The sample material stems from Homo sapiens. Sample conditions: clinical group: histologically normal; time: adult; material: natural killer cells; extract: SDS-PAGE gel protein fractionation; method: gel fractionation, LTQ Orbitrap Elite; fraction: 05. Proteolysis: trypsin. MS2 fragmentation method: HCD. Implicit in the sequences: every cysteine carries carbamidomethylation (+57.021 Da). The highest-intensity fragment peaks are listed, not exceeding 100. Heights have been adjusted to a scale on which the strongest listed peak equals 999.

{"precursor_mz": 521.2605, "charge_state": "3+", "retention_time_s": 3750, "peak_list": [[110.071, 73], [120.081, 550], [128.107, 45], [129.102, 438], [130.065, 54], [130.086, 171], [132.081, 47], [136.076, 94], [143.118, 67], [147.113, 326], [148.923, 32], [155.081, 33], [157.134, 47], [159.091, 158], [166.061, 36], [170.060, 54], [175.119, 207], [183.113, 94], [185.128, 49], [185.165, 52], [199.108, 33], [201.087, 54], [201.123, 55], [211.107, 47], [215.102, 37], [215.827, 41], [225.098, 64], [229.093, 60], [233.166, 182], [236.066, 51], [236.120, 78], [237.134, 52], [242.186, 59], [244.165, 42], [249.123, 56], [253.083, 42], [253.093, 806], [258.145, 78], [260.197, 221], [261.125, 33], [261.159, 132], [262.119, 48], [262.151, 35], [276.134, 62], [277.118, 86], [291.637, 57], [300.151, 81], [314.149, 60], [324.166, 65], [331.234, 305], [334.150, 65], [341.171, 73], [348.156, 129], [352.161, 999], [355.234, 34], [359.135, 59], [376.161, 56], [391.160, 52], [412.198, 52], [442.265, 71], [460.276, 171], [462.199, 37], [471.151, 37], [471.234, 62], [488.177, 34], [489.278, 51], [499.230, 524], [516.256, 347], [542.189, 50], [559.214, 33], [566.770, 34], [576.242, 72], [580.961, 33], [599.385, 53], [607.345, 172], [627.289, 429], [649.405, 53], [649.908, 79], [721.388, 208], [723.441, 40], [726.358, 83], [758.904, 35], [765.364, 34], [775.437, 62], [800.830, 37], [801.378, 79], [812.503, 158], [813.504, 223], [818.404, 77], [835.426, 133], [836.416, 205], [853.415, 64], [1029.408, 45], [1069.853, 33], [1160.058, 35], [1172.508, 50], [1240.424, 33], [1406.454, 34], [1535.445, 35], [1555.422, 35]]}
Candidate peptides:
- DHVFQVN(deam)NFEALK, probability 95%
Mods: deamidation on N7
Monoisotopic mass: 1560.7573 Da
Precursor mass error: +1.5 ppm
Share of listed intensity explained: 61%
Bond coverage: 11 of 12
Source protein: Integrin alpha-M (ITGAM, P11215)
Position in protein: 310-322
Organism: Homo sapiens
Assignments:
m/z 147.11: y1
m/z 260.20: y2
m/z 331.23: y3
m/z 460.28: y4
m/z 607.35: y5
m/z 721.39: y6
m/z 836.42: y7
m/z 253.09: b2
m/z 352.16: b3
m/z 499.23: b4
m/z 627.29: b5
m/z 314.15: b5++
m/z 726.36: b6
m/z 129.10: y1-H2O
m/z 130.09: y1-NH3
m/z 242.19: y2-H2O
m/z 442.27: y4-H2O
m/z 818.40: y7-H2O
m/z 334.15: b3-H2O
m/z 225.10: a2
m/z 324.17: a3
m/z 471.23: a4
m/z 157.13: internal AL-CO
m/z 185.13: internal AL
m/z 201.09: internal EA
m/z 215.10: internal VN(deam)
m/z 237.13: internal HV
m/z 249.12: internal FE-CO
m/z 262.12: internal NF
m/z 276.13: internal FQ
m/z 277.12: internal FE
m/z 348.16: internal FEA
m/z 391.16: internal NFE
m/z 462.20: internal NFEA
m/z 110.07: Imm-H
m/z 120.08: Imm-F